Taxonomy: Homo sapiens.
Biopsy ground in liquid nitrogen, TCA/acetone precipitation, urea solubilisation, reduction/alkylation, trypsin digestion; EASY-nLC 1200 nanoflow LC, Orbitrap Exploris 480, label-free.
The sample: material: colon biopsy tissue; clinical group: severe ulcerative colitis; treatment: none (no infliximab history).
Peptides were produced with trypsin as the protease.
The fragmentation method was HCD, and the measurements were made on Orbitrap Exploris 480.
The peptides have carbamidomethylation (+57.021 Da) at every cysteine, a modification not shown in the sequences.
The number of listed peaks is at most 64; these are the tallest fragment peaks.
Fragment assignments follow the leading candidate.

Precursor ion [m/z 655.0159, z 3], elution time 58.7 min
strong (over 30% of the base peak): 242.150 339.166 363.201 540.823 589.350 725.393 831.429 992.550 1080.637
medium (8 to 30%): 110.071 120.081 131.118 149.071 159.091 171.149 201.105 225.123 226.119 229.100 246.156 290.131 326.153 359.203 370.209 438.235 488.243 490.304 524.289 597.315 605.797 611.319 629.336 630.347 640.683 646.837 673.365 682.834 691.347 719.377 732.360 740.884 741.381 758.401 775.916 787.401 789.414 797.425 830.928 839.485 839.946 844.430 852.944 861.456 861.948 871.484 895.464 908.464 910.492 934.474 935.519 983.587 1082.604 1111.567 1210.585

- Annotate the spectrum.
  359.203 → y3 +PSR
488.243 → y4 +E
673.365 → y6 +GK
787.401 → y7 +N
934.474 → y8 +F
1210.585 → y10 +EF
605.797 → y10^2+
691.347 → y11^2+ +K(carb)
740.884 → y12^2+ +V
797.425 → y13^2+ +L
861.456 → y14^2+ +Q
242.150 → b2 +IQ
370.209 → b3 +Q
682.834 → y11-NH3^2+
732.360 → y12-NH3^2+
852.944 → y14-NH3^2+
225.123 → b2-NH3
120.081 → Imm-F
741.381 → y12^2+ 13C

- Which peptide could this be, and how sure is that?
  IQQLVK(carb)EFFNGKEPSR
How sure: fairly confident, 90%

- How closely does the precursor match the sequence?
  theoretical_mz=655.0180; error=-3.3 ppm.